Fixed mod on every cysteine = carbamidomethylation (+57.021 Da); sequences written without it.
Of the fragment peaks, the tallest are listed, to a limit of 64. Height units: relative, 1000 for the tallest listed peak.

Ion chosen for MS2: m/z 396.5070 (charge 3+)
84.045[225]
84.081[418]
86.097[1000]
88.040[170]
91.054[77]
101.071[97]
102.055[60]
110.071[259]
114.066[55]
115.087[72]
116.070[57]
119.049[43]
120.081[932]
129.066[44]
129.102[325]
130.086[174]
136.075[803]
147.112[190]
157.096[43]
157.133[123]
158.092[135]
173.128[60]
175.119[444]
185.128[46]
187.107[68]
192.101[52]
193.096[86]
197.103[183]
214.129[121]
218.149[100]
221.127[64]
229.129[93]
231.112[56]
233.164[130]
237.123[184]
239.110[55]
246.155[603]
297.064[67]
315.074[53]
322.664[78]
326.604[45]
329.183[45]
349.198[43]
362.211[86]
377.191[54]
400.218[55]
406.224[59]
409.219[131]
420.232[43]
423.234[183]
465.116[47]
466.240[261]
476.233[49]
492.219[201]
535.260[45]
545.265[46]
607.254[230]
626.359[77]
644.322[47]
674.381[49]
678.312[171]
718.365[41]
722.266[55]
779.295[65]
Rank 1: GRYDDDGYAR 0.99
Theoretical neutral mass: 1186.5003 Da
Precursor error: -1.0 ppm
Intensity explained: 34%
Bonds covered: 7 of 9
Protein's organism: Mytilus edulis
Precursor neutral mass: 1186.499 Da
Ion assignments:
ion	m/z
imm Y	136.08
y2	246.16
y1	175.12
y4	466.24
b4	492.22
b2-NH3	197.10
imm D	88.04
y1-NH3	158.09
y3	409.22
b2	214.13
y2-NH3	229.13
b7	779.30
b6	722.27
b3	377.19
a3	349.20

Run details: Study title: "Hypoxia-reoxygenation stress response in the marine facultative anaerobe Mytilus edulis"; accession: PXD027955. Sample origin: Mytilus edulis. Sample conditions: material: digestive gland mitochondria; extract: phosphoprotein enrichment; treatment: normoxic control. Protein digestion was performed with trypsin. Mass spectrometer used: Q Exactive.